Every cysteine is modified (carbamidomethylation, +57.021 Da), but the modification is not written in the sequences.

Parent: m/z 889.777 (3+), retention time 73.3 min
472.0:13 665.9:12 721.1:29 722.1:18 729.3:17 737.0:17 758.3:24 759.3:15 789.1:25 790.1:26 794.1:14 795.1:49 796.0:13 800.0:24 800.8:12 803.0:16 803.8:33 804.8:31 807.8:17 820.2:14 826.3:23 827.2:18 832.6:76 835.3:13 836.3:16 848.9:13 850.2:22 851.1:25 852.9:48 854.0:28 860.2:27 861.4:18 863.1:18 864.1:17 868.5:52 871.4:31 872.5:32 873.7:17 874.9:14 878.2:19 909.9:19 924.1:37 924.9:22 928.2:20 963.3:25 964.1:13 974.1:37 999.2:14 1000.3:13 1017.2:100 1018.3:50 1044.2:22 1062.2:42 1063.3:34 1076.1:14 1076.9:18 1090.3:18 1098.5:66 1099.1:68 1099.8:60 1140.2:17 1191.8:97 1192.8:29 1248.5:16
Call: TALWYWM(+15.99)TNVHSVVNQGFGATIR, 0.99
Chemical formula: C122H179N33O33S
Calculated monoisotopic mass: 2666.3064 Da
Matched intensity: 32%
Bonds covered: 12 of 22
Peaks accounted for:
  800.0 y15^2
  803.8 b13^2
  832.6 y21^3
  852.9 b14^2
  909.9 b15^2
  924.1 y17^2
  974.1 b16^2
  1017.2 y18^2
  1076.1 b18^2
  1098.5 y19^2
  1140.2 b20^2
  1191.8 y20^2
  1248.5 y12 or y21^2

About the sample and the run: Protein cleavage by trypsin. Fragmentation = CID. Fragments were measured at unit resolution, so match them within 0.5 m/z.